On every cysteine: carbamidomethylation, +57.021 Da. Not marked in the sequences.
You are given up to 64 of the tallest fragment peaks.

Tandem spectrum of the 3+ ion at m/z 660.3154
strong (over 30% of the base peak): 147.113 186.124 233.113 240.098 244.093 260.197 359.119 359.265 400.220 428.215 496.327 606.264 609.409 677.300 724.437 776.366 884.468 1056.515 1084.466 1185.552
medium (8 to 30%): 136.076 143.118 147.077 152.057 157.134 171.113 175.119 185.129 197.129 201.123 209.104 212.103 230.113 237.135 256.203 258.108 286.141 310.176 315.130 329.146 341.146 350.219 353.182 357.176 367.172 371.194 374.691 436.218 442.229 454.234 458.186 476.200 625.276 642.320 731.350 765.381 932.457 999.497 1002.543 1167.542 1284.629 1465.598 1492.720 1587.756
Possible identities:
1) Q[Deamidated]QTQHAVEGDCDIHVLK - good, 90%
2) QQ[Deamidated]TQHAVEGDCDIHVLK - speculative, 5%
Positional isomers that this scan does not fully resolve.
Molecular formula: C82H131N25O30S
Theoretical neutral mass: 1977.9214 Da
Error: +1.5 ppm
Bonds covered: 13 of 16
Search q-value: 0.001
Neutral mass: 1977.924 Da
Annotated peaks (first sequence): 677.30 b6-H2O; 1056.52 y9; 147.11 y1; 776.37 b7-H2O; 884.47 y7; 606.26 b5-H2O; 240.10 b2-H2O; 260.20 y2; 1185.55 y10; 496.33 y4; 724.44 y6; 359.27 y3; 609.41 y5; 143.12 int. AV-CO; 258.11 b2; 230.11 a2; 237.14 int. HV; 1492.72 y13; 999.50 y8; 367.17 int. TQH; 357.18 int. AVEG; 209.10 int. HA; 286.14 int. VEG; 350.22 int. IHV; 1284.63 y11; 341.15 b3-H2O; 1167.54 y10-H2O; 1465.60 b13-H2O; 171.11 int. AV

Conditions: Organism of origin: Mus musculus. Conditions of this sample: strain: NOD; material: pancreatic islets. The protease here was trypsin. Spectrometer: timsTOF. Charge deconvolution was applied to those fragments whose charge was readable.